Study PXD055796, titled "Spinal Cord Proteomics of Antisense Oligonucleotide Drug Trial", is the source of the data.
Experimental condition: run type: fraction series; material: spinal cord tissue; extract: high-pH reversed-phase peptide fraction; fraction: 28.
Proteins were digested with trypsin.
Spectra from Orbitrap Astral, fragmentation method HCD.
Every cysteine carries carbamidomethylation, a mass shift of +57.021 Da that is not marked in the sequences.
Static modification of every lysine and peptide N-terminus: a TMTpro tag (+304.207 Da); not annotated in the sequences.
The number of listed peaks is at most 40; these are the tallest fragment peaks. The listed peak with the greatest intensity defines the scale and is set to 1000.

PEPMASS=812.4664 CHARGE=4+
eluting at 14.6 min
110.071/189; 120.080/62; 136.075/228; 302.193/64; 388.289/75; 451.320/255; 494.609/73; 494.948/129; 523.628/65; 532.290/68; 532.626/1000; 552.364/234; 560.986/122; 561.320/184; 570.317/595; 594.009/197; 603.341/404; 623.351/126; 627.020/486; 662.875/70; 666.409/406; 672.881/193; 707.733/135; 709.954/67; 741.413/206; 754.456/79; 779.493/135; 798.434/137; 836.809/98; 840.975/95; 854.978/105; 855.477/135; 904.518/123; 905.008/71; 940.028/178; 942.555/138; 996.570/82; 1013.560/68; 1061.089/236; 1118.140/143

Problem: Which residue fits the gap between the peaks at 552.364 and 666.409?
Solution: The step is 114.045; asparagine (N) has residue mass 114.043 and matches it.

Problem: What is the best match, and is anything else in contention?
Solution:
- RLPVTNEMVHNLVAIELAYINTK - 0.99

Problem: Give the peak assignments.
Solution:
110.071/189 [imm(H)]; 120.080/62 [unassigned]; 136.075/228 [imm(Y)]; 302.193/64 [unassigned]; 388.289/75 [unassigned]; 451.320/255 [y1]; 494.609/73 [b10^3+]; 494.948/129 [b10^3+ isotope]; 523.628/65 [unassigned]; 532.290/68 [unassigned]; 532.626/1000 [b11^3+]; 552.364/234 [y2]; 560.986/122 [unassigned]; 561.320/184 [unassigned]; 570.317/595 [b12^3+]; 594.009/197 [unassigned]; 603.341/404 [b13^3+]; 623.351/126 [b8^2+]; 627.020/486 [b14^3+]; 662.875/70 [unassigned]; 666.409/406 [y3]; 672.881/193 [b9^2+]; 707.733/135 [b16^3+]; 709.954/67 [unassigned]; 741.413/206 [b10^2+]; 754.456/79 [unassigned]; 779.493/135 [y4]; 798.434/137 [b11^2+]; 836.809/98 [unassigned]; 840.975/95 [unassigned]; 854.978/105 [b12^2+]; 855.477/135 [b12^2+ isotope]; 904.518/123 [b13^2+]; 905.008/71 [unassigned]; 940.028/178 [b14^2+]; 942.555/138 [y5]; 996.570/82 [b15^2+]; 1013.560/68 [unassigned]; 1061.089/236 [b16^2+]; 1118.140/143 [unassigned]

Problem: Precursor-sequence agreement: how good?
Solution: The mass error is -2.8 ppm, as the calculated m/z is 812.4687.

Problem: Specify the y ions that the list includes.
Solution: y1, y2, y3, y4 and y5.

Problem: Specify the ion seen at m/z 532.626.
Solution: m/z 532.626 is due to b11^3+, that is, the first 11 residues (RLPVTNEMVHN), charge 3+.